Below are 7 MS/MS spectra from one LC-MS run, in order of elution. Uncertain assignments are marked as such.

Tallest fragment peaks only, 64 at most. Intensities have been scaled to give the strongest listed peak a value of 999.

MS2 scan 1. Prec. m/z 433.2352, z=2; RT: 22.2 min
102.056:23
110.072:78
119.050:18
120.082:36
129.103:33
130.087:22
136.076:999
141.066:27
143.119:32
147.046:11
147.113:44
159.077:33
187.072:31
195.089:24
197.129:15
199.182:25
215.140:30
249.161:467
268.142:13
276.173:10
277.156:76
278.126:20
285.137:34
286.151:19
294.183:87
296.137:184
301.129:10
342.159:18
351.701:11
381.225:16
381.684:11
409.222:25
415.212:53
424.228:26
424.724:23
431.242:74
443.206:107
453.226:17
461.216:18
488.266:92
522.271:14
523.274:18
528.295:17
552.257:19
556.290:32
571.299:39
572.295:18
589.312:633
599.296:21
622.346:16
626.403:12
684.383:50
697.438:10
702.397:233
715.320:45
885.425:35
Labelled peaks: 147.11 y1, 294.18 y2, 431.24 y3, 488.27 y4, 589.31 y5, 702.40 y6, 351.70 y6^2+, 277.16 b2, 129.10 y1-H2O, 130.09 y1-NH3, 276.17 y2-H2O, 571.30 y5-H2O, 286.15 y5-H2O^2+, 684.38 y6-H2O, 249.16 a2, 424.23 precursor-H2O^2+, 424.72 precursor-NH3^2+, 141.07 internal TG-H2O, 159.08 internal TG, 195.09 internal GH, 197.13 internal LT-H2O, 215.14 internal LT, 278.13 internal TGH-H2O, 285.14 internal HF, 296.14 internal TGH, 342.16 internal GHF, 409.22 internal LTGH, 443.21 internal TGHF, 110.07 Imm-H, 120.08 Imm-F, 136.08 Imm-Y
Interpretation: YLTGHFK
Chance of being right: 99%
Intensity explained: 87%

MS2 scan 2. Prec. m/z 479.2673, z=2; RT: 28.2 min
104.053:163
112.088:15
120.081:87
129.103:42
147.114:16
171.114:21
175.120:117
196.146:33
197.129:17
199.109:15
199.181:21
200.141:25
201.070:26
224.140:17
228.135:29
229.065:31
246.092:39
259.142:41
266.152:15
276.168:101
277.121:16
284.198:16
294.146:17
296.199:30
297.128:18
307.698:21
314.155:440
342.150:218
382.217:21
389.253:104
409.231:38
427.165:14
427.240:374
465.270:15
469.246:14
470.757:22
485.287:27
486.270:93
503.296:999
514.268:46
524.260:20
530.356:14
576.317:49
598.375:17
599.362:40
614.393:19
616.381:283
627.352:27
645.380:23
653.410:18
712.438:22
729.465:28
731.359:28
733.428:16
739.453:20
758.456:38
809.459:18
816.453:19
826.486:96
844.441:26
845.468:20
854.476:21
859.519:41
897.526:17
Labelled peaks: 175.12 y1, 276.17 y2, 389.25 y3, 503.30 y4, 616.38 y5, 729.47 y6, 826.49 y7, 229.07 b2, 342.15 b3, 259.14 y2-NH3, 485.29 y4-H2O, 486.27 y4-NH3, 598.38 y5-H2O, 712.44 y6-NH3, 809.46 y7-NH3, 201.07 a2, 314.16 a3, 470.76 precursor-NH3^2+, 200.14 internal IN-CO, 228.14 internal IN, 104.05 Imm-M, 112.09 Imm-R-NH3
Interpretation: MN[-17.0265]IINLTR
Chance of being right: 70%

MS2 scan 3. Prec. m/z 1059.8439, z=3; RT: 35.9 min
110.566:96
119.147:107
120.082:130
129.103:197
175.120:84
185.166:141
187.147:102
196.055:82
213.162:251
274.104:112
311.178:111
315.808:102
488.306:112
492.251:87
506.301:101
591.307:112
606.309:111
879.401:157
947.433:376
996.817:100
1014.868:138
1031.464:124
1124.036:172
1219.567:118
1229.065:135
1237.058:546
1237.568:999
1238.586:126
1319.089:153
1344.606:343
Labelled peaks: 175.12 y1, 606.31 y6, 947.43 y9, 1344.61 y12, 1031.46 y18^2+, 1124.04 y20^2+, 1237.06 y22^2+, 213.16 b2, 185.17 a2, 492.25 internal ITNY, 120.08 Imm-F, 1237.57 y22^2+ 13C
Interpretation: LVITNYPEGQVEDINFPYHPEDTAMGAR with an M+1 precursor
Chance of being right: 60%
Runners-up: LVITNYPEGQVEDIN[+0.9840]FPYHPEDTAMGAR [10%]; LVITN[+0.9840]YPEGQVEDINFPYHPEDTAMGAR [10%]; LVITNYPEGQ[+0.9840]VEDINFPYHPEDTAMGAR [5%]

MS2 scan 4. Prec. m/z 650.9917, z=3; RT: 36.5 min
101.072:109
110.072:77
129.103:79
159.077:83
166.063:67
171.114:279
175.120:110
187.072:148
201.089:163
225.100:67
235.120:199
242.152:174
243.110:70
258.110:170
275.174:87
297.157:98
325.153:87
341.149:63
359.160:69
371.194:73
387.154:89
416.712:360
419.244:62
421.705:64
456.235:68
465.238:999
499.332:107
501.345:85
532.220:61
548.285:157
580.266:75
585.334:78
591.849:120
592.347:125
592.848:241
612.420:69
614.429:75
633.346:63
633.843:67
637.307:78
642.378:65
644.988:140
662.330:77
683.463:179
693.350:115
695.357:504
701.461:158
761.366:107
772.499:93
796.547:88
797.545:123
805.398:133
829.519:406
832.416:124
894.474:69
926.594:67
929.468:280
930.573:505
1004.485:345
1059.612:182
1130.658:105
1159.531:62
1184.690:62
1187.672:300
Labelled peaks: 175.12 y1, 419.24 y3, 548.29 y4, 695.36 y5, 832.42 y6, 416.71 y6^2+, 929.47 y7, 465.24 y7^2+, 1159.53 y9, 580.27 y9^2+, 693.35 y11^2+, 805.40 y13^2+, 243.11 b2, 456.24 y7-H2O^2+, 761.37 y12-NH3^2+, 225.10 b2-H2O, 325.15 b3-NH3, 662.33 b6-NH3, 1004.49 b9-H2O, 101.07 a1, 644.99 precursor-H2O^3+, 171.11 internal VA, 235.12 internal PH, 110.07 Imm-H
Interpretation: QNVAH[+15.9949]LLDDPHFELMR
Chance of being right: 75%

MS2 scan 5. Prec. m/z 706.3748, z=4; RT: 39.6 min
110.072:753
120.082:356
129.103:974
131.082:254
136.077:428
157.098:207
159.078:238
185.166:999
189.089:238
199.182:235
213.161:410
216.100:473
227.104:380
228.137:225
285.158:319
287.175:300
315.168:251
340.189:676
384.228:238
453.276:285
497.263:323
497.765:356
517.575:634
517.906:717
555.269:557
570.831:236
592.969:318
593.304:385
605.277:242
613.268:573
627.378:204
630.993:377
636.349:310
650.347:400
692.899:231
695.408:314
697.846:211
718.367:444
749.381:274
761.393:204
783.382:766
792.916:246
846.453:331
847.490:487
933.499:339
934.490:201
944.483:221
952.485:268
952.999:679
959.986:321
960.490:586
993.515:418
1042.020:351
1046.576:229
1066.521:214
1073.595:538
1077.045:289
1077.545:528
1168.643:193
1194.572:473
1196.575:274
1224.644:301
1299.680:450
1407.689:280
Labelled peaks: 613.27 y5, 783.38 y7, 993.52 y9, 497.26 y9^2+, 959.99 y18^2+, 1077.05 y20^2+, 718.37 y20^3+, 159.08 b2, 216.10 b3, 315.17 b4, 1077.55 y10-NH3, 131.08 a2, 287.18 a4, 228.14 internal AGV, 285.16 internal GVQ, 110.07 Imm-H, 136.08 Imm-Y, 497.77 y9^2+ 13C, 960.49 y18^2+ 13C
Interpretation: SAGVQLLAYTSILHADSTPLGLGDEHR with an M+1 precursor
Chance of being right: 90%
Intensity explained: 32%

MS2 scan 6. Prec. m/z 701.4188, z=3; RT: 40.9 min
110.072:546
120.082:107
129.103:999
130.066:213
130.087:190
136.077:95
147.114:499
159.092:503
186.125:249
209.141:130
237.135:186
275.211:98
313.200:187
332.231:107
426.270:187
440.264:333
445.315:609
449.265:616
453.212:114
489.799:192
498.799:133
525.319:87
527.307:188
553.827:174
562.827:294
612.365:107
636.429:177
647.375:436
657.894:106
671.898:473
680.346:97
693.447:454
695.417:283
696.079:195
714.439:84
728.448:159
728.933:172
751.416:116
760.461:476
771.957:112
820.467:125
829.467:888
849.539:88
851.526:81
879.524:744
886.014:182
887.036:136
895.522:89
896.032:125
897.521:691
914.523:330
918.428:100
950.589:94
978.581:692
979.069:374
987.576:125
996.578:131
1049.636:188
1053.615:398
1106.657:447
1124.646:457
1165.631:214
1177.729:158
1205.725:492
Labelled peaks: 147.11 y1, 275.21 y2, 332.23 y3, 445.32 y4, 647.38 y6, 760.46 y7, 897.52 y8, 449.27 y8^2+, 996.58 y9, 498.80 y9^2+, 1053.62 y10, 527.31 y10^2+, 1124.65 y11, 562.83 y11^2+, 612.37 y12^2+, 895.52 y17^2+, 313.20 b3, 636.43 b6, 693.45 b7, 879.52 b8, 440.26 b8^2+, 978.58 b9, 489.80 b9^2+, 1049.64 b10, 525.32 b10^2+, 1106.66 b11, 553.83 b11^2+, 1205.73 b12, 671.90 b13^2+, 728.45 b14^2+, 771.96 b15^2+, 829.47 b16^2+, 886.01 b17^2+, 914.52 b18^2+, 130.09 y1-NH3, 820.47 b16-H2O^2+, 129.10 a2, 851.53 a8, 1177.73 a12, 695.42 precursor-H2O^3+, 186.13 internal GK, 209.14 internal VH-CO, 237.14 internal VH, 453.21 internal HLSD, 110.07 Imm-H, 159.09 Imm-W, 896.03 y17^2+ 13C
Interpretation: GVRPLIGWVAGVHLSDLGKK
Chance of being right: 99%
Intensity explained: 86%

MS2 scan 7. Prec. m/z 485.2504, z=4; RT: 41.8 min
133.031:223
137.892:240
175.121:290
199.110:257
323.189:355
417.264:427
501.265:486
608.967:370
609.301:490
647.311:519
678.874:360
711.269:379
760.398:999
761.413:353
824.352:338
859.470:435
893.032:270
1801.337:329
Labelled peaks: 175.12 y1, 417.26 y3, 323.19 y5^2+, 760.40 y6, 859.47 y7, 501.27 y9^2+, 678.87 y12^2+, 608.97 y16^3+, 711.27 b6, 824.35 b7, 609.30 y16^3+ 13C
Interpretation: IGFEPELLAAVDEVNKR + a calcium ion in place of two protons (+37.947 Da) (site open)
Chance of being right: 90%

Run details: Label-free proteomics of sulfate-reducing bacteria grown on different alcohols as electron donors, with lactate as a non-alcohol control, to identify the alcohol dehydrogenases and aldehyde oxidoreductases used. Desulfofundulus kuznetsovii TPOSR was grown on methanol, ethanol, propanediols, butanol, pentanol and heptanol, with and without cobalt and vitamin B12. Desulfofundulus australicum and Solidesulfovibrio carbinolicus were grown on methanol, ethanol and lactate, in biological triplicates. Recorded for this sample: material: cells; genotype: wild type; treatment: electron donor: methanol; dose: 20 mM; medium: sulfate basal medium with cobalt and vitamin B12; time: mid-exponential phase. Protease: trypsin. Fragment spectra were generated by HCD and measured on Orbitrap Exploris 480.